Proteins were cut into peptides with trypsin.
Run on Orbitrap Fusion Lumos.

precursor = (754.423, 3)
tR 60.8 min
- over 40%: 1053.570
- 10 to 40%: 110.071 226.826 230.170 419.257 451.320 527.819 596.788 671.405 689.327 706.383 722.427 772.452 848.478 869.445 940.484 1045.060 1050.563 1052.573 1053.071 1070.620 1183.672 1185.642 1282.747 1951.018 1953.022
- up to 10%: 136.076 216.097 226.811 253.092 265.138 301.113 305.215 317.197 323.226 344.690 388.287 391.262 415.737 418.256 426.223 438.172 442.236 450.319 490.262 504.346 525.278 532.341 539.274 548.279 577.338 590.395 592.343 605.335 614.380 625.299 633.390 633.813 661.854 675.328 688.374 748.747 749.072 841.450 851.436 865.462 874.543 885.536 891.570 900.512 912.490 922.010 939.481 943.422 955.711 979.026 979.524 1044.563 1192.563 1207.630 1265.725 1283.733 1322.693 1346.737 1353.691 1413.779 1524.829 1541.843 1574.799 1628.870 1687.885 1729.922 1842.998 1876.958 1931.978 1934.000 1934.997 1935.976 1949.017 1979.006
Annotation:
mz,ion
891.570,y5
527.819,y6²⁺
1183.672,y7
592.343,y7²⁺
1282.747,y8
1413.779,y9
1541.843,y10
1628.870,y11
1729.922,y12
865.462,y12²⁺
1842.998,y13
922.010,y13²⁺
419.257,b1
532.341,b2
633.390,b3
848.478,b5
979.524,b6
1207.630,b8
590.395,y2-NH3
874.543,y5-NH3
1265.725,y8-NH3
1524.829,y10-NH3
391.262,a1
504.346,a2
748.747,p-NH3³⁺
136.076,imm(Y)
305.215,tag ion
Proposed sequence: [TMTpro]-NLTSQMVEYGQVK[TMTpro]R (very strong, 99%)
Elemental formula: C86[13C]14H167N23[15N]4O29S
Monoisotopic mass: 2260.2495 Da
Share of listed intensity explained: 22%
Neutral mass: 2260.247 Da